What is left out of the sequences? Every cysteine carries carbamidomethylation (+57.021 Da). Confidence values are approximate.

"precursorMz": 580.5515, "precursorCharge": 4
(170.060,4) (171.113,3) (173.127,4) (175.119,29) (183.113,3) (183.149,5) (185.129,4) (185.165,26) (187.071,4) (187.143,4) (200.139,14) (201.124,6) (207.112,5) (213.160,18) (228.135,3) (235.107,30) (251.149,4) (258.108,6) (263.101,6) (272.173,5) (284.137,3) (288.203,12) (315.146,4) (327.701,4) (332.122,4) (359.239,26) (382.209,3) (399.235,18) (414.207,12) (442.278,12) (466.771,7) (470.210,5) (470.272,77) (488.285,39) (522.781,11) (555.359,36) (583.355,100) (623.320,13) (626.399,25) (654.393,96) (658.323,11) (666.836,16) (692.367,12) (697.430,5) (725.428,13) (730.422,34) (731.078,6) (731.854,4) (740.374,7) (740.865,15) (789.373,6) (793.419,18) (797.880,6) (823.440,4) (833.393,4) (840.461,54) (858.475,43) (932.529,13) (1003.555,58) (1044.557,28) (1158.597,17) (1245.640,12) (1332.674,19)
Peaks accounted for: 175.119 = y1 +R, 288.203 = y2 +I, 359.239 = y3 +A, 488.285 = y4 +E, 730.422 = y5 +K(gg), 858.475 = y6 +Q, 1044.557 = y7 +W, 522.781 = y7++, 1158.597 = y8 +N, 1245.640 = y9 +S, 623.320 = y9++, 1332.674 = y10 +S, 666.836 = y10++, 740.374 = y11++ +F, 797.880 = y12++ +D, 833.393 = y13++ +A, 399.235 = b3 +RLE, 470.272 = b4 +A, 583.355 = b5 +L, 654.393 = b6 +A, 327.701 = b6++, 725.428 = b7 +A, 840.461 = b8 +D, 658.323 = y10-NH3++, 731.854 = y11-NH3++, 789.373 = y12-NH3++, 382.209 = b3-NH3, 823.440 = b8-NH3, 442.278 = a4, 555.359 = a5, 626.399 = a6, 697.430 = a7, 185.129 = AL internal, 187.071 = AD internal, 207.112 = FS-CO internal, 235.107 = FS internal, 258.108 = AAD internal, 263.101 = DF internal, 315.146 = WQ internal
ID: RLEALAADFSSNWQK(gg)EAIR 0.99
Mods: a diglycine remnant of ubiquitin on K15
Elemental formula: C101H159N31O32
Theoretical neutral mass: 2318.1767 Da
Matched intensity: 77%
Bond coverage: 16 of 18
Precursor neutral mass: 2318.177 Da
Order taken from the database: R1-E3

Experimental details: Organism: Mus musculus. Experimental condition: material: macrophages; treatment: interleukin-4; extract: K-ε-GG ubiquitin remnant peptide enrichment. The peptides result from digestion with trypsin. Instrument: Q Exactive (fragmentation by HCD).